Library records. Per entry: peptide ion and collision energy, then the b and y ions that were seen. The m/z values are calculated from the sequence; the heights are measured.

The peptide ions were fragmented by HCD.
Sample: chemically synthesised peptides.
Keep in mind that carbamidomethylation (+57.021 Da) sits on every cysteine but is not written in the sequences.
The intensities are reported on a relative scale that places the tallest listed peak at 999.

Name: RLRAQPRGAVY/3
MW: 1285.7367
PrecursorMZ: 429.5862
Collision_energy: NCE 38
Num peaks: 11
182.081 999 y1
213.650 189 b3++
270.192 107 b2
281.150 76 y2
313.198 145 b5++
497.331 185 b4
503.805 124 b9++
565.825 100 y10++
662.362 200 y6
790.421 45 y7
861.458 144 y8

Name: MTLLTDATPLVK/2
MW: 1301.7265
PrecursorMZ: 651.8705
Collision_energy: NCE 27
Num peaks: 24
147.113 48 y1
233.095 246 b2
246.181 31 y2
346.180 289 b3
359.265 5 y3
422.742 19 y8++
456.318 241 y4
459.264 86 b4
479.284 24 y9++
535.826 30 y10++
557.366 80 y5
560.311 32 b5
586.350 17 y11++
628.403 138 y6
675.338 13 b6
743.430 325 y7
746.375 11 b7
844.477 999 y8
847.423 11 b8
957.562 455 y9
1057.560 4 b10
1070.646 236 y10
1156.628 3 b11
1171.693 58 y11

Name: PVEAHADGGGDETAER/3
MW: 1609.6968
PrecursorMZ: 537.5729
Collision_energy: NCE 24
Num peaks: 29
175.119 130 y1
197.128 229 b2
267.637 228 b5++
303.148 209 y5++
303.156 209 b6++
304.162 99 y2
360.669 408 b7++
375.199 145 y3
389.172 181 y7++
389.180 181 b8++
446.194 135 y9++
446.201 135 b10++
476.246 388 y4
503.707 329 y10++
503.715 329 b11++
534.267 94 b5
568.236 231 b12++
605.289 215 y5
607.755 125 y12++
643.274 194 y13++
707.795 999 y14++
757.329 673 y15++
777.337 163 y7
777.353 163 b8
834.359 137 y8
834.374 137 b9
891.380 376 y9
891.396 376 b10
1006.407 186 y10

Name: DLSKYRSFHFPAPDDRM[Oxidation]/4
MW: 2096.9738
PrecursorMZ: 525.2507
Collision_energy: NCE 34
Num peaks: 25
166.053 198 y1
229.118 110 b2
322.154 59 y2
325.134 455 y5++
360.653 18 y6++
378.861 65 b9+++
409.179 122 y7++
427.884 76 b10+++
437.181 208 y3
460.235 57 b11+++
482.713 15 y8++
483.914 73 b12+++
499.259 10 b8++
516.265 64 b13+++
552.208 154 y4
567.788 999 b9++
623.962 30 y15+++
641.322 837 b10++
649.261 753 y5
689.849 70 b11++
720.298 90 y6
725.367 91 b12++
817.351 152 y7
997.510 25 b8
1134.569 24 b9

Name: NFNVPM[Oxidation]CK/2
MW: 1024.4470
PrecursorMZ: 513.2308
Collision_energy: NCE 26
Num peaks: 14
147.113 23 y1
262.119 446 b2
276.119 15 y4++
307.143 69 y2
325.654 2 y5++
376.162 225 b3
454.179 40 y3
456.209 38 y7++
475.230 88 b4
551.232 999 y4
650.300 212 y5
719.318 2 b6
764.343 557 y6
911.411 19 y7

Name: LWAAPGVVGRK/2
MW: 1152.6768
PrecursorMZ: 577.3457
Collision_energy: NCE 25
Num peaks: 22
147.113 85 y1
300.171 397 b2
356.727 90 y7++
360.235 31 y3
371.208 454 b3
392.245 69 y8++
427.764 155 y9++
442.245 276 b4
459.304 34 y4
504.293 5 b10++
520.804 151 y10++
539.298 14 b5
558.372 8 y5
596.319 7 b6
615.394 35 y6
695.388 15 b7
712.446 999 y7
783.484 195 y8
794.456 10 b8
854.521 524 y9
1007.578 8 b10
1040.600 13 y10